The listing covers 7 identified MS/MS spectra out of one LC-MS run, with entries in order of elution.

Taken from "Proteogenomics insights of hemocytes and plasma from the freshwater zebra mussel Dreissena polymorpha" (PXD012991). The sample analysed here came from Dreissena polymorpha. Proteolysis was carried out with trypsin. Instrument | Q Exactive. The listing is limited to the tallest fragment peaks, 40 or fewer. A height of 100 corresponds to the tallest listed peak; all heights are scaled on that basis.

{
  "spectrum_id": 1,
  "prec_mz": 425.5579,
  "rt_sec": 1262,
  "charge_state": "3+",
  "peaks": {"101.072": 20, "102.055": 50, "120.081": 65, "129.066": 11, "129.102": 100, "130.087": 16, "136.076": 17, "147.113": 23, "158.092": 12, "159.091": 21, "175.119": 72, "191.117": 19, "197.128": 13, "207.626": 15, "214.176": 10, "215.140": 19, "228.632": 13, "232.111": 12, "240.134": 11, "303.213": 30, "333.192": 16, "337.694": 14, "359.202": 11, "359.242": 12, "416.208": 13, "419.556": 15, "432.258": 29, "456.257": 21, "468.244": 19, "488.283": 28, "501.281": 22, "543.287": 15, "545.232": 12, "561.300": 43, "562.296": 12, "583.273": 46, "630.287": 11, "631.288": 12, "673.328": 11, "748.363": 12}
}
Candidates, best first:
1. ELKDDIEEKR 0.99
Molecular formula: C53H91N15O21
Identified fragments: 102.06 [a1] | 158.09 [y1-17] | 175.12 [y1] | 207.63 [y3-18(2+)] | 215.14 [a2] | 303.21 [y2] | 337.69 [y5(2+)] | 419.56 [parent-18(3+)] | 432.26 [y3] | 468.24 [b4-18] | 543.29 [y4-18] | 561.30 [y4] | 583.27 [b5-18]
Apparently also in the isolation window: GSREDKIEALR, charge 3, m/z 425.23; its peaks: 359.24 [y3] | 488.28 [y4] | 545.23 [b5] | 673.33 [b6]

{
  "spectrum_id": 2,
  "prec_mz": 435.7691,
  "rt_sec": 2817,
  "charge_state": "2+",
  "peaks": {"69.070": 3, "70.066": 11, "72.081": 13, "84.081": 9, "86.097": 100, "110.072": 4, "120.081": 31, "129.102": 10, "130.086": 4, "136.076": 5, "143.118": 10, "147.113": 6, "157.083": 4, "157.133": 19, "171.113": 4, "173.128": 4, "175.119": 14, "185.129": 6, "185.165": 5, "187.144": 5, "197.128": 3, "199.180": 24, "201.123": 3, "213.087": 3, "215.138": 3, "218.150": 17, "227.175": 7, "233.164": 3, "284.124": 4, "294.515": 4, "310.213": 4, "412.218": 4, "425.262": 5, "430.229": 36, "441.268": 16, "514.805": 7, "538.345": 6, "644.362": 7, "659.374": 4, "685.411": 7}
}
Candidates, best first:
1. ILTIPDAK 0.99
Molecular formula: C40H71N9O12
Identified fragments: 70.07 [Imm-P] | 84.08 [Imm-K-17] | 86.10 [Imm-L/I] | 129.10 [y1-18] | 130.09 [y1-17] | 147.11 [y1] | 187.14 [LT-28 internal] | 197.13 [LT-18 internal] | 199.18 [a2] | 201.12 [y2-17] | 213.09 [PD internal] | 215.14 [LT internal] | 218.15 [y2] | 227.18 [b2] | 284.12 [PDA internal] | 310.21 [b3-18] | 412.22 [y4-18] | 430.23 [y4] | 644.36 [y6]

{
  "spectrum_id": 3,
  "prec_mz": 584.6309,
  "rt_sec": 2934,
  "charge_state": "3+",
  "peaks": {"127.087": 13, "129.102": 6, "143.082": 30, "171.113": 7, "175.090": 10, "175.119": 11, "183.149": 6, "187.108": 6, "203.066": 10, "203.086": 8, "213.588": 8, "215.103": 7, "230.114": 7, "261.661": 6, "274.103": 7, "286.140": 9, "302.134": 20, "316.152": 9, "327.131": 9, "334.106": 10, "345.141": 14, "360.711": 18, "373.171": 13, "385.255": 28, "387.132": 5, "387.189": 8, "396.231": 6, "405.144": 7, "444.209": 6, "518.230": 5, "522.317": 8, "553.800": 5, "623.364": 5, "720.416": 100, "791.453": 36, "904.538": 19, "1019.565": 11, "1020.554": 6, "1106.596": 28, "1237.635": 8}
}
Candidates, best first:
1. AASDVAMSDLAPTHPIR 0.99
Molecular formula: C74H122N22O25S
Identified fragments: 143.08 [b2] | 171.11 [VA internal] | 175.09 [AM-28 internal] | 175.12 [y1] | 187.11 [DV-28 internal] | 203.07 [SD internal] | 203.09 [AM internal] | 215.10 [DV internal] | 230.11 [b3] | 261.66 [y4(2+)] | 274.10 [ASD internal] | 286.14 [DVA internal] | 302.13 [SDV internal] | 316.15 [SDL internal] | 327.13 [b4-18] | 334.11 [MSD internal] | 345.14 [b4] | 360.71 [y6(2+)] | 373.17 [ASDV internal] | 385.26 [y3] | 387.19 [SDLA internal] | 396.23 [y7(2+)] | 405.14 [AMSD internal] | 444.21 [b5] | 522.32 [y4] | 553.80 [y10(2+)] | 623.36 [y5] | 720.42 [y6] | 791.45 [y7] | 904.54 [y8] | 1019.57 [y9] | 1106.60 [y10] | 1237.64 [y11]

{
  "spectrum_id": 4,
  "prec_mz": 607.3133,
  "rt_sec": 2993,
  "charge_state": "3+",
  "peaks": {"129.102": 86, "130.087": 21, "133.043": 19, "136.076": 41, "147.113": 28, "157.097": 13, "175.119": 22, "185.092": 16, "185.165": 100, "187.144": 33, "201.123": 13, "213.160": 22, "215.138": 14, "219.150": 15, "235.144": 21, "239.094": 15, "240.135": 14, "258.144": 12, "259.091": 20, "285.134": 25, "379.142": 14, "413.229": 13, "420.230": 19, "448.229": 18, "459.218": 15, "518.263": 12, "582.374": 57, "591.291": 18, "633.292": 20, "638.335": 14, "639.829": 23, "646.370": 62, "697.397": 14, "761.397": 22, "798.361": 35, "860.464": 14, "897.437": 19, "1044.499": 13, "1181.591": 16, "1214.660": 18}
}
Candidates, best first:
1. VLEEAPSSFVDPVM[+15.9949]RK 0.90
Molecular formula: C80H130N20O26S
Identified fragments: 129.10 [y1-18] | 130.09 [y1-17] | 147.11 [y1] | 185.17 [a2] | 213.16 [b2] | 518.26 [PSSFV internal] | 582.37 [y5-64] | 633.29 [PSSFVD internal] | 639.83 [y11(2+)] | 646.37 [y5] | 697.40 [y6-64] | 761.40 [y6] | 860.46 [y7] | 1181.59 [y10]

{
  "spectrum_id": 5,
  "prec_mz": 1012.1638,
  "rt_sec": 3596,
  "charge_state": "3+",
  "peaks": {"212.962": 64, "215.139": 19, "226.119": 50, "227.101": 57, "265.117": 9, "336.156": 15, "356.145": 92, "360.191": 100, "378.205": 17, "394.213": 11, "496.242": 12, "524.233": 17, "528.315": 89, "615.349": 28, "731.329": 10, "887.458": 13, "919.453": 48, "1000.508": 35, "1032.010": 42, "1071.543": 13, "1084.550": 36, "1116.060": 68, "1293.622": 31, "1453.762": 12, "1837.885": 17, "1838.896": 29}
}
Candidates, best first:
1. LTYAPEEPAPQPSAETSKDFM[+15.9949]ISPGNIK 0.90
Molecular formula: C134H208N32O46S
Identified fragments: 215.14 [b2] | 226.12 [PQ internal] | 227.10 [PE internal] | 265.12 [TY internal] | 336.16 [TYA internal] | 356.15 [PEE internal] | 360.19 [b3-18] | 378.21 [b3] | 524.23 [PEEPA internal] | 528.32 [y5] | 615.35 [y6] | 887.46 [y17-64(2+)] | 919.45 [y17(2+)] | 1032.01 [y19(2+)] | 1116.06 [y21(2+)] | 1293.62 [y24(2+)] | 1453.76 [y13] | 1837.89 [y17] | 1838.90 [y17 M+1]

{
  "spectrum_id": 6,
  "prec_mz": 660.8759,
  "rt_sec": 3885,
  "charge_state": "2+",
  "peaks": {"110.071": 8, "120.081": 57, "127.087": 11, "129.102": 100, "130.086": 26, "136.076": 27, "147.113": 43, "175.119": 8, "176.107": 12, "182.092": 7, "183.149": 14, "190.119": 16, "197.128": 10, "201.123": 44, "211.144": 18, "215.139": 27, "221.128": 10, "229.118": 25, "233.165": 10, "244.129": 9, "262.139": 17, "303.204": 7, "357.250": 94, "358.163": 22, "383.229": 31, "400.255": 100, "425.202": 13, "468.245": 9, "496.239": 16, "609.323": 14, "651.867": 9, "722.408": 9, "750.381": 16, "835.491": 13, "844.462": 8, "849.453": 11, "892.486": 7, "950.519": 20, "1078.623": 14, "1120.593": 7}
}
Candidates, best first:
1. EIKDLLLAYDK 0.99
Molecular formula: C61H101N13O19
Identified fragments: 129.10 [y1-18] | 130.09 [y1-17] | 136.08 [Imm-Y] | 147.11 [y1] | 215.14 [a2] | 244.13 [y2-18] | 262.14 [y2] | 425.20 [y3] | 468.25 [b4-18] | 496.24 [y4] | 609.32 [y5] | 651.87 [parent-18(2+)] | 722.41 [y6] | 835.49 [y7] | 950.52 [y8]

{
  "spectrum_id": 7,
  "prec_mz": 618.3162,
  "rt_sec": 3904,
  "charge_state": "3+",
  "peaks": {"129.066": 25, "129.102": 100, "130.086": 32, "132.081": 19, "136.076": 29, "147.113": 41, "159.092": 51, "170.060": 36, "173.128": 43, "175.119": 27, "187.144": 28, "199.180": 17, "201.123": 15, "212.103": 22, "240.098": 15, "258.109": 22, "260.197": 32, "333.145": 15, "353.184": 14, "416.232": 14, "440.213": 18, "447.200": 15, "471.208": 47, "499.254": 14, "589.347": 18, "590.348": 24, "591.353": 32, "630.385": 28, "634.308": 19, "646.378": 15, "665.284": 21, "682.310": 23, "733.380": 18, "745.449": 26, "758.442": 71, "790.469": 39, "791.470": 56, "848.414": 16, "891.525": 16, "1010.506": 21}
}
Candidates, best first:
1. WFHPNIDGQGAEQLLK 0.90
Molecular formula: C85H125N23O24
Identified fragments: 129.10 [y1-18] | 130.09 [y1-17] | 147.11 [y1] | 159.09 [Imm-W] | 187.14 [y3(2+)] | 240.10 [GAE-18 internal] | 258.11 [GAE internal] | 260.20 [y2] | 333.15 [b5-17(2+)] | 440.21 [PNID internal] | 447.20 [b7-17(2+)] | 630.39 [y5] | 665.28 [b5-17] | 682.31 [b5] | 758.44 [y7]